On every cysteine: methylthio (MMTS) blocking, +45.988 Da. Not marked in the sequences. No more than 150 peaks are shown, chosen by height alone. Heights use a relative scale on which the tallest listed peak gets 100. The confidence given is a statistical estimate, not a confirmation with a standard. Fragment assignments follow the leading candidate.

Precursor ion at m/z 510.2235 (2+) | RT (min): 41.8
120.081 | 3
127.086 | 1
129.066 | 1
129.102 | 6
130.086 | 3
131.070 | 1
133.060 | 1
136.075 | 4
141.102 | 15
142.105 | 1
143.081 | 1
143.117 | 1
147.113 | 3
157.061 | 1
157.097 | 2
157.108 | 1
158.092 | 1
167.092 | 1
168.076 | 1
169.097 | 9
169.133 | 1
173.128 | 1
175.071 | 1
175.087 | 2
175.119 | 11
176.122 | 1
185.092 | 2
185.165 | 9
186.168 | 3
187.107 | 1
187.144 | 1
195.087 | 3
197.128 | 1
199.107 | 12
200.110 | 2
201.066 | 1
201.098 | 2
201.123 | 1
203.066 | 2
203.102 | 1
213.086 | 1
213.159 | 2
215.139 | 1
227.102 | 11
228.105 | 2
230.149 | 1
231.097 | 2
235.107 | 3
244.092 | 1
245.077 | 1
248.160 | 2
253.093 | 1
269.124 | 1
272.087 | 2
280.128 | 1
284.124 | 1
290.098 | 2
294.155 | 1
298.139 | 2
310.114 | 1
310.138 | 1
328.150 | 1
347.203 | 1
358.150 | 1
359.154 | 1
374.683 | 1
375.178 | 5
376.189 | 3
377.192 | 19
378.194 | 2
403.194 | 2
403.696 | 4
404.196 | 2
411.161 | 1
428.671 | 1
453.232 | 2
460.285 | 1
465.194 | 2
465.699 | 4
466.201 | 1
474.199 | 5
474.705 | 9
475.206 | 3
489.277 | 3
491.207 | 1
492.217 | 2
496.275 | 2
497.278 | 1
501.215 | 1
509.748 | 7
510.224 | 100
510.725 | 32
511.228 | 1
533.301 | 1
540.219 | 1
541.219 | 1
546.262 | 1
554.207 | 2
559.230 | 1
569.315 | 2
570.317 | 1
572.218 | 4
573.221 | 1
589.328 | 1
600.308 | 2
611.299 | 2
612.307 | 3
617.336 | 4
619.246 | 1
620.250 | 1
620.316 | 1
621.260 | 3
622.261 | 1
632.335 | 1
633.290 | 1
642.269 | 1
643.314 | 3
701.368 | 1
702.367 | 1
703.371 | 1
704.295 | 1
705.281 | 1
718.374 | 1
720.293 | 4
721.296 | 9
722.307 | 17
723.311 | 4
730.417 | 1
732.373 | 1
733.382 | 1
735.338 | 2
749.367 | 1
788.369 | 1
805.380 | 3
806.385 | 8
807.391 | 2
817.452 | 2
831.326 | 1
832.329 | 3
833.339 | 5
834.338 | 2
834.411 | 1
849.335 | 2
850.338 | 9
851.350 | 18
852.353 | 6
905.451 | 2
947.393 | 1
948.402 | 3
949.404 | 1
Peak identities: 175.119 (y1 +R); 377.192 (y2 +W(+15.99)); 492.217 (y3 +D); 621.260 (y4 +E); 722.307 (y5 +T); 851.350 (y6 +E); 948.402 (y7 +P); 474.705 (y7(2+)); 169.097 (b2 +AP); 298.139 (b3 +E); 157.108 (y1-H2O); 158.092 (y1-NH3); 704.295 (y5-H2O); 705.281 (y5-NH3); 833.339 (y6-H2O); 465.699 (y7-H2O(2+)); 280.128 (b3-H2O); 141.102 (a2); 501.215 (p-H2O(2+)); 510.224 (p(2+)); 310.138 (int(PET-H2O)); 328.150 (int(PET)); 572.218 (int(PETED)); 142.105 (a2 isotope); 176.122 (y1 isotope); 378.194 (y2 isotope); 466.201 (y7-H2O(2+) isotope); 475.206 (y7(2+) isotope); 510.725 (p(2+) isotope); 511.228 (p(2+) 2nd isotope); 573.221 (int(PETED) isotope); 622.261 (y4 isotope); 723.311 (y5 isotope); 834.338 (y6-H2O isotope); 852.353 (y6 isotope); 949.404 (y7 isotope)
What it could be:
1) APETEDW(+15.99)R	90%
Elemental formula: C43H62N12O17 | Precursor mass error: -3.1 ppm | Explained intensity: 54% | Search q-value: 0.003 | Taxon: Marchantia polymorpha

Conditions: The material is from Marchantia polymorpha. Enzyme: trypsin. Instrument: Orbitrap Exploris 480; fragmentation: HCD.